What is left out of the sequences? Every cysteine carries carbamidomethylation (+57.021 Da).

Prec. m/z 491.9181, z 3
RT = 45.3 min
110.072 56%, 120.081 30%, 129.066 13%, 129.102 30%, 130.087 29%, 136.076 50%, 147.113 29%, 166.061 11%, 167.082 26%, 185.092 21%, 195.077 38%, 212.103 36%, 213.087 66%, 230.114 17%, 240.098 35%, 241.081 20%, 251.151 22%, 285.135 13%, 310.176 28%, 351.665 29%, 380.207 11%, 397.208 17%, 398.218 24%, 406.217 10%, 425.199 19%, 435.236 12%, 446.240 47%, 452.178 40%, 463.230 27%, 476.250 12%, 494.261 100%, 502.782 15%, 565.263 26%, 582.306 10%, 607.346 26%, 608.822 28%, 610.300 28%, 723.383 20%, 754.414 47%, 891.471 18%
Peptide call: QEPDIHFLPSYK, probability 0.99
Mods: none; Calculated mass: 1472.7300 Da; Intensity explained: 88%; Backbone bonds with an ion: 9 of 11; Protein match: Phosphatidylinositol polyphosphate 5-phosphatase type IV (INPP5E, Q9NRR6); Neutral mass: 1472.732 Da; Stretches of unproven order: Q1-E2, P3-D4
Fragment annotation: immonium H (110.07) | immonium F (120.08) | y1-H2O (129.10) | y1-NH3 (130.09) | immonium Y (136.08) | y1 (147.11) | int(PS-H2O) (167.08) | int(PS) (185.09) | int(PD) (213.09) | a2 (230.11) | b2-H2O (240.10) | b2-NH3 (241.08) | int(IH) (251.15) | int(HF) (285.14) | y2 (310.18) | b6-H2O++ (351.67) | y3 (397.21) | int(IHF) (398.22) | y10+++ (406.22) | b7-H2O++ (425.20) | y7++ (446.24) | b4-H2O (452.18) | int(PDIH) (463.23) | y4-H2O (476.25) | y4 (494.26) | y8++ (502.78) | b5-H2O (565.26) | y5 (607.35) | y10++ (608.82) | int(PDIHF) (610.30) | int(PDIHFL) (723.38) | y6 (754.41) | y7 (891.47)

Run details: Taxonomy: Homo sapiens. The data were collected using HCD fragmentation.